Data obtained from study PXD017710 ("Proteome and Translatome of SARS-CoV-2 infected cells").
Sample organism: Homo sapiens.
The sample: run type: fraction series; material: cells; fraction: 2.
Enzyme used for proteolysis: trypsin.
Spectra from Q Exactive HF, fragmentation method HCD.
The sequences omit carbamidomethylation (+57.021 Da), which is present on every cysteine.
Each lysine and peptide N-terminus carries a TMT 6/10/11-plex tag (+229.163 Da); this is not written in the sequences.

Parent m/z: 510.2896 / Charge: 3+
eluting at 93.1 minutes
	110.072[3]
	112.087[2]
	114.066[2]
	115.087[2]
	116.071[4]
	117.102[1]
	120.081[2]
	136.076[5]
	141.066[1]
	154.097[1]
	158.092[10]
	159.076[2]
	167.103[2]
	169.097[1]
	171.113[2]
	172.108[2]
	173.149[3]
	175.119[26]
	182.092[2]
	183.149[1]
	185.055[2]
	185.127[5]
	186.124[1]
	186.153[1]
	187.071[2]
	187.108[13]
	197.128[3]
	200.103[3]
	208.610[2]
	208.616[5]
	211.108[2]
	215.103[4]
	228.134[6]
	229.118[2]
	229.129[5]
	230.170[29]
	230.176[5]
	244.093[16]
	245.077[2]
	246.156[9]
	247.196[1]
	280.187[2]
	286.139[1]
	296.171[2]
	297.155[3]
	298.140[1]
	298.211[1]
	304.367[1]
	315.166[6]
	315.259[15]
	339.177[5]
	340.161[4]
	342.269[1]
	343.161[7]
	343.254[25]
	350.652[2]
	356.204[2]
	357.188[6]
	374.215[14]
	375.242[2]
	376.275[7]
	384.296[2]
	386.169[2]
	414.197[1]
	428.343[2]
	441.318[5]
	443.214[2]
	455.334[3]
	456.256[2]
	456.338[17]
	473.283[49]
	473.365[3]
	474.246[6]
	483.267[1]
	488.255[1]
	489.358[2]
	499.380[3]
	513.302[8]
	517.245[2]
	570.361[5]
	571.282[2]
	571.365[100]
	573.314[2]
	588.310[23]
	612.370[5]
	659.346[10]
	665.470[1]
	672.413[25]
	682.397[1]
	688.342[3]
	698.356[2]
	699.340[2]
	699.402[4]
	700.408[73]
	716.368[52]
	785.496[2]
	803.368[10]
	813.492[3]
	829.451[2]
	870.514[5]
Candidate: ILDEIGADVQAR
Match confidence: 99%
Error: +0.7 ppm
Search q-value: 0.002
Organism: Homo sapiens
Measured neutral mass: 1527.847 Da
Order not shown by the fragments: none
Annotated peaks:
m/z 112.09: immonium R-17
m/z 158.09: y_1-17
m/z 159.08: internal-AD-28
m/z 171.11: internal-IG
m/z 172.11: internal-QA-28
m/z 175.12: y_1
m/z 187.07: internal-AD
m/z 187.11: internal-DV-28
m/z 200.10: internal-QA
m/z 215.10: internal-DV
m/z 228.13: internal-VQ
m/z 229.12: internal-LD
m/z 229.13: y_2-17
m/z 230.17: intact tag
m/z 244.09: internal-GAD
m/z 245.08: internal-DE
m/z 246.16: y_2
m/z 286.14: internal-ADV
m/z 315.26: a_1
m/z 343.16: internal-DVQ
m/z 343.25: b_1
m/z 356.20: y_3-18
m/z 357.19: y_3-17
m/z 374.22: y_3
m/z 414.20: internal-ADVQ
m/z 428.34: a_2
m/z 456.26: y_4-17
m/z 456.34: b_2
m/z 473.28: y_4
m/z 571.28: y_5-17
m/z 571.37: b_3
m/z 588.31: y_5
m/z 659.35: y_6
m/z 672.41: a_4
m/z 682.40: b_4-18
m/z 698.36: y_7-18
m/z 699.34: y_7-17
m/z 700.41: b_4
m/z 716.37: y_7
m/z 785.50: a_5
m/z 813.49: b_5
m/z 829.45: y_8
m/z 870.51: b_6